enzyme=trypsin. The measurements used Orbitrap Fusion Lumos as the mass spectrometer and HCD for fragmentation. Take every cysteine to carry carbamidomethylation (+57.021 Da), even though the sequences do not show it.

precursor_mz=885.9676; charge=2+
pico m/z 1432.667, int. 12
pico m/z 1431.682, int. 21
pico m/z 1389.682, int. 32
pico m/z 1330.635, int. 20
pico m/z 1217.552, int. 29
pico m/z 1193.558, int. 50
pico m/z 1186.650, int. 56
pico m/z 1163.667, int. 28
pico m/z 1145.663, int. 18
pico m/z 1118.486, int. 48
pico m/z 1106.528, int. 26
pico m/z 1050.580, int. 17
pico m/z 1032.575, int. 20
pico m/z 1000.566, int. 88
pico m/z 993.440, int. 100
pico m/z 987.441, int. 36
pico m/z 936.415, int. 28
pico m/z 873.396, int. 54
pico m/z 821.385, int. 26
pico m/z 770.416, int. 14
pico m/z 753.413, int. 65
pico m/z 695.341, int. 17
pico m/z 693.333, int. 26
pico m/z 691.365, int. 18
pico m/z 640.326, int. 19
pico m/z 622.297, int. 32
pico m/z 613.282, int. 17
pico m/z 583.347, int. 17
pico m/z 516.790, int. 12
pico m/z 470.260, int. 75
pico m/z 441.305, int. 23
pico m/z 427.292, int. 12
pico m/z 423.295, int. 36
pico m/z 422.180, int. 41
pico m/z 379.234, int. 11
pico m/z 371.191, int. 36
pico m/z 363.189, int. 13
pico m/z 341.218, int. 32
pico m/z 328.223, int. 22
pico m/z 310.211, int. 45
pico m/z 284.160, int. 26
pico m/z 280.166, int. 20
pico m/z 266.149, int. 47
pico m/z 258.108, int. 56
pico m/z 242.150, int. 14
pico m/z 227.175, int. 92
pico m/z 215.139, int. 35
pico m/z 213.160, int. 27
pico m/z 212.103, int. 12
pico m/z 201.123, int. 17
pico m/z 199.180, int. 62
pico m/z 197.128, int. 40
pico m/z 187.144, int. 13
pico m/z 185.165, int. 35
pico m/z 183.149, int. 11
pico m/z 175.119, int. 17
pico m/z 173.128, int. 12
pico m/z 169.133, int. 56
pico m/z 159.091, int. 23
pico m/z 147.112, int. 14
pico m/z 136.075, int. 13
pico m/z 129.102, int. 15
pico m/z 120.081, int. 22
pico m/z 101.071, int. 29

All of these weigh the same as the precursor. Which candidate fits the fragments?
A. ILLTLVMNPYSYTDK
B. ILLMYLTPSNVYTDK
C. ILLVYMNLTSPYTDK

Answer: A (ILLTLVMNPYSYTDK). How many b and y ions does each candidate match? 11 for A, 5 for B and 4 for C.

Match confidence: firm, 99%
Explained peaks: y1-H2O at 129.102, imm Y at 136.075, y1 at 147.112, a2 at 199.180, b2 at 227.175, LLT-H2O internal at 310.211, LLT internal at 328.223, y3 at 363.189, b4-H2O at 423.295, LTLV internal at 427.292, b4 at 441.305, y5 at 613.282, y7 at 873.396, y8 at 987.441, y9 at 1118.486, y10 at 1217.552, y11 at 1330.635, y12 at 1431.682